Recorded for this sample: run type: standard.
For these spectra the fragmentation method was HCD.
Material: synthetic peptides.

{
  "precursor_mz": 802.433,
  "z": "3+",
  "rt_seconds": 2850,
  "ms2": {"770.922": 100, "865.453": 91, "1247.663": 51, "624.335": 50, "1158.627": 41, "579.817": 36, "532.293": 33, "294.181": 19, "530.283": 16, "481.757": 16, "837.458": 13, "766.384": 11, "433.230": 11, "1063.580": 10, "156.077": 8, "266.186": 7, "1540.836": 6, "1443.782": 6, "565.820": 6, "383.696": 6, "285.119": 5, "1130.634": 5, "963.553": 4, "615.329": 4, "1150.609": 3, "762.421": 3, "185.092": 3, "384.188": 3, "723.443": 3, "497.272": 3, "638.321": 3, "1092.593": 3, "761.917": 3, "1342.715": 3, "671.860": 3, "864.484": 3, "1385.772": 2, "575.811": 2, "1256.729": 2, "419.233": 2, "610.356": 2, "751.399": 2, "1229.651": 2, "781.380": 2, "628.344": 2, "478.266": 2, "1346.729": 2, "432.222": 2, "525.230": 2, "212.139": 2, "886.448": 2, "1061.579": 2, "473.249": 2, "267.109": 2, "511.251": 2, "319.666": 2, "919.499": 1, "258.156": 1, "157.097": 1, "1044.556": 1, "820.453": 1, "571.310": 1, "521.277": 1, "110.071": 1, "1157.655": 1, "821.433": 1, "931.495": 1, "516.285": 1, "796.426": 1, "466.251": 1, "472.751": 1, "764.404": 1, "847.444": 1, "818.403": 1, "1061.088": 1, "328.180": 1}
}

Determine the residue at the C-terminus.
Histidine (H).

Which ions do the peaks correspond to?
y(1) +H 156.077, y(2) +E 285.119, y(3) +V 384.188, y(4) +L 497.272, y(5) +L 610.356, y(6) +L 723.443, y(9) +PQD 1063.580, y(9)++ 532.293, y(10) +S 1150.609, y(10)++ 575.811, y(11) +P 1247.663, y(11)++ 624.335, y(12) +V 1346.729, y(13) +P 1443.782, y(14) +P 1540.836, y(14)++ 770.922, y(15)++ +V 820.453, b(6) 638.321, b(6)++ 319.666, b(7) +Q 766.384, b(7)++ 383.696, b(8) +V 865.453, b(8)++ 433.230, b(9)++ +P 481.757, b(10)++ +P 530.283, b(11) +V 1158.627, b(11)++ 579.817, b(12)++ +P 628.344, b(13) +S 1342.715, b(13)++ 671.860, b(20)++ 1061.088, y(2)-H2O 267.109, y(11)-H2O 1229.651, y(11)-H2O++ 615.329, y(14)-H2O++ 761.917, b(8)-H2O 847.444, b(9)-H2O++ 472.751, b(10)-H2O++ 521.277, b(11)-NH3++ 571.310, a(8) 837.458, a(11) 1130.634, parent-H2O+++ 796.426, internal PS-CO 157.097, internal PS 185.092, internal VPP 294.181, internal PPVPS 478.266, internal PGEQV 511.251, internal PSPQD 525.230, imm H 110.071, y(14)-H2O++ isotope 762.421

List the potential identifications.
TPRPGEQVPPVPSPQDLLLVEH
Assignment confidence: high

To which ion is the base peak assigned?
m/z 770.922 is due to y(14)++, that is, the last 14 residues (PPVPSPQDLLLVEH), charge 2+.

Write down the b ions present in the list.
b6, b7, b8, b9, b10, b11, b12, b13 and b20.